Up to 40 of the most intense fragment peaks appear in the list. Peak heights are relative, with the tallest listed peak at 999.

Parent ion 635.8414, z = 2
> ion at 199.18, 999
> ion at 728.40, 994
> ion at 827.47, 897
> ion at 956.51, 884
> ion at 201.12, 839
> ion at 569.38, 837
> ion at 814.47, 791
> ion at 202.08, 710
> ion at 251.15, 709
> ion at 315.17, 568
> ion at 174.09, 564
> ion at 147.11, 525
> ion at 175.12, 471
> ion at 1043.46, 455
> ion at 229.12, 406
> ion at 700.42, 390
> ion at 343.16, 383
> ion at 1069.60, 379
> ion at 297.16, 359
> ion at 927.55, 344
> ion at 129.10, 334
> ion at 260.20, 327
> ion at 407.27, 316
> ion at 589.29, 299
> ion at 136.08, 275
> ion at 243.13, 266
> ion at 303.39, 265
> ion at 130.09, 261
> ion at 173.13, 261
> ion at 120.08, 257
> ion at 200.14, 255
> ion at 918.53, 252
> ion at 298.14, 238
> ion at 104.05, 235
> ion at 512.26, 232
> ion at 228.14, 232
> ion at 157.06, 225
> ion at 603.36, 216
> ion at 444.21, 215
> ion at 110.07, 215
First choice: NSLEVGTYFLK, 0.99
PTMs: none; Chemical formula: C59H91N13O18; Mass error: +6.1 ppm; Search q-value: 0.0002; Observed mass: 1269.668 Da
Explained peaks: 120.08 (imm F), 129.10 (y1-H2O), 130.09 (y1-NH3), 136.08 (imm Y), 147.11 (y1), 173.13 (internal SL-CO), 174.09 (a2), 201.12 (internal SL), 202.08 (b2), 229.12 (internal EV), 243.13 (internal LE), 260.20 (y2), 297.16 (b3-H2O), 298.14 (b3-NH3), 315.17 (b3), 407.27 (y3), 444.21 (b4), 728.40 (y6), 827.47 (y7), 956.51 (y8), 1069.60 (y9)

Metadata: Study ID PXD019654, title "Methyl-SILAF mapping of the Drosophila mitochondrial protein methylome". The sample derives from Drosophila melanogaster. Peptides were produced with trypsin as the protease. Method used for fragmentation: HCD.